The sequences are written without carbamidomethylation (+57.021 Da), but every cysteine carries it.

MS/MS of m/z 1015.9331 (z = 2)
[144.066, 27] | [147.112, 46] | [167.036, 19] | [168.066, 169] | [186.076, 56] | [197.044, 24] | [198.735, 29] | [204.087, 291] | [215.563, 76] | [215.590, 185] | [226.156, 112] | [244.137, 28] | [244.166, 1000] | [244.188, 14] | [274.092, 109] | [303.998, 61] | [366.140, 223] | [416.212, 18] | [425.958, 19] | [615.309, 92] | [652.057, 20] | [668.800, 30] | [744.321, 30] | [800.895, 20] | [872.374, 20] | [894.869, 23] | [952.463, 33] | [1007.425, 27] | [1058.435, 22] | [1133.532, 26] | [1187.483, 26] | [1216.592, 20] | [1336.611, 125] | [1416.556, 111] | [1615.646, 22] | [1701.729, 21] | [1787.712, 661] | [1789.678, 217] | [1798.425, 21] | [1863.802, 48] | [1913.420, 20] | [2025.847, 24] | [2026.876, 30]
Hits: {"AREEEEQGEEGGDGAAGDPK": 0.90}
PTMs: none
Theoretical neutral mass: 2029.8461 Da
Precursor mass error: +2.7 ppm
Explained intensity: 52%
Bond coverage: 8 of 19
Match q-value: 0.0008
Protein: PDGFA associated protein 1 (PDAP1, A0AAA9TKV8)
Organism: Bos taurus
Precursor neutral mass: 2029.852 Da
Stretches of unproven order: A1-E6, G8-E9, G11-D13, G14-A16, G17-D18
Ion assignments:
147.112  y1
244.166  y2
416.212  y4
615.309  y7
744.321  b6
872.374  b7
1058.435  b9
1187.483  b10
1416.556  b13
1615.646  b16
1787.712  b18
226.156  y2-H2O
1007.425  precursor-NH3²⁺

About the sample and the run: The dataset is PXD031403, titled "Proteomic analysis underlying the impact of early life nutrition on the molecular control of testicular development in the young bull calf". Sample origin: Bos taurus. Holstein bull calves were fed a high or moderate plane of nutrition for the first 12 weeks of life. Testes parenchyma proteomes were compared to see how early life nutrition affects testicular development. Proteins were proteolysed with trypsin. Instrument: Q Exactive; fragmentation: HCD.